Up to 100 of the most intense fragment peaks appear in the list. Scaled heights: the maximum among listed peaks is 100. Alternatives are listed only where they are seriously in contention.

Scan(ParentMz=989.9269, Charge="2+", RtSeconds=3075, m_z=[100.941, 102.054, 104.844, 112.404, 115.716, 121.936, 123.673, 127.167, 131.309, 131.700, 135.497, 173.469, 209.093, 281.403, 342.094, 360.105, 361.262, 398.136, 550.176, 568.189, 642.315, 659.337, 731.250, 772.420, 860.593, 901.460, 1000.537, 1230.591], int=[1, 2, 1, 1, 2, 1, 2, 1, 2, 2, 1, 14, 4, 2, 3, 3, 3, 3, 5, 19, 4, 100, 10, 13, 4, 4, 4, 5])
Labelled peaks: 102.054: a(1); 209.093: b(2)-H2O; 342.094: int EDD-H2O; 360.105: int EDD; 568.189: b(5)-H2O; 642.315: y(6)-NH3; 659.337: y(6); 731.250: b(6)-H2O; 772.420: y(7); 901.460: y(8); 1000.537: y(9); 1230.591: y(11)
Top candidate: EPEDDYDDVEIPANTEK, probability 90%
Modifications: none
Elemental formula: C83H123N19O37
Precursor error: +3.3 ppm
Share of listed intensity explained: 80%
Bond coverage: 5 of 16
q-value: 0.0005
From protein: SLP adapter and CSK-interacting membrane protein (SCIMP, Q6UWF3)
Position in protein: 126-142
Protein's organism: Homo sapiens
Order not fixed by the main ion series: E1-Y6, P12-K17

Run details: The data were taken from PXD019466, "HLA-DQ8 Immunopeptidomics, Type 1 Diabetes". Material from Homo sapiens was analysed. Cells lysed, HLA-DQ purified with anti-DQ antibody (SPV-L3), peptides eluted with acetic acid, RP-HPLC fractionated, concatenated fractions analysed by nanoLC on Orbitrap Fusion, data-dependent acquisition. Experimental condition: material: B lymphoblastoid cells (EBV-transformed), HLA-DQ8 immunopurified peptides; extract: anti-HLA-DQ immunoaffinity, acid elution. Was there a digestion step? No, the peptides were measured without protease treatment. Instrument = Orbitrap Fusion.